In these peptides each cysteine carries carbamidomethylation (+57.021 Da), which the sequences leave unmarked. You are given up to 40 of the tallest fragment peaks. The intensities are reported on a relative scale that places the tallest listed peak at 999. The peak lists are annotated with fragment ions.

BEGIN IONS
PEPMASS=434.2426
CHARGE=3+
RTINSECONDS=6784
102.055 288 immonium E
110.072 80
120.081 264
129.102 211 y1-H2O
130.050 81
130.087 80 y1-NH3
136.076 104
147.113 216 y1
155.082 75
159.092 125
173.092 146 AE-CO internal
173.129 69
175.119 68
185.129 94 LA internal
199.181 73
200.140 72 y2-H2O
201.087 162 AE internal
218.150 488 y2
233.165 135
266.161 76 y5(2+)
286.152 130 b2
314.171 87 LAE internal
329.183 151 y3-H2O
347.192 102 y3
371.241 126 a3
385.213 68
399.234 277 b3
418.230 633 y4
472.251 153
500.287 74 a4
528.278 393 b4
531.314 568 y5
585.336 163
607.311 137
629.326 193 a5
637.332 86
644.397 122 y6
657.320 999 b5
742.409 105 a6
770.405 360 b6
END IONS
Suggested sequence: REIEELLAEAK
Confidence: 0.99
Molecular formula: C56H97N15O20
Calculated mass: 1299.7034 Da
Bond coverage: 9 of 10
Protein: BTB/POZ domain-containing adapter for CUL3-mediated RhoA degradation protein 3 (KCTD10, Q9H3F6)
Protein positions: 103-113
Measured neutral mass: 1299.706 Da
Stretches of unproven order: R1-E2

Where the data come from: The sample under study is from Homo sapiens. Experimental condition: material: colorectal tissue, microdissected cells (FFPE); clinical group: cancer. The sample was digested using trypsin. Frag. method: HCD.